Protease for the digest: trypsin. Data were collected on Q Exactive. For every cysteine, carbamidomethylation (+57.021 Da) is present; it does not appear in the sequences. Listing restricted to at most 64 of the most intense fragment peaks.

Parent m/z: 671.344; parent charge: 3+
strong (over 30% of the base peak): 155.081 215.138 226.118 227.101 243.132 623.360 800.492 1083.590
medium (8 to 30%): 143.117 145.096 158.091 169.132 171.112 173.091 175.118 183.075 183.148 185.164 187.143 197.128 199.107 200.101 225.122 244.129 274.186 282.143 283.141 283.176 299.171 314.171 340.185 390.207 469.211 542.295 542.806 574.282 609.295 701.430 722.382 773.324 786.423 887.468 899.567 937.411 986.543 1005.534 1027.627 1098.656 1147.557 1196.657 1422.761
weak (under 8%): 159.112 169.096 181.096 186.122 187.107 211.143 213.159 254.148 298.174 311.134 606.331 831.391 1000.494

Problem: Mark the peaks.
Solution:
175.118	y1
623.360	y5
786.423	y6
887.468	y7
986.543	y8
1083.590	y9
542.295	y9^2
1196.657	y10
1422.761	y12
173.091	b2
244.129	b3
158.091	y1-NH3
186.122	y3-H2O^2
606.331	y5-NH3
155.081	b2-H2O
226.118	b3-H2O
145.096	a2
200.101	internal AAG
298.174	internal PVT
340.185	internal PEL

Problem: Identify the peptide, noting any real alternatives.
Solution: ATAAGSMPELPVTYPHLTR
Est. probability: 99%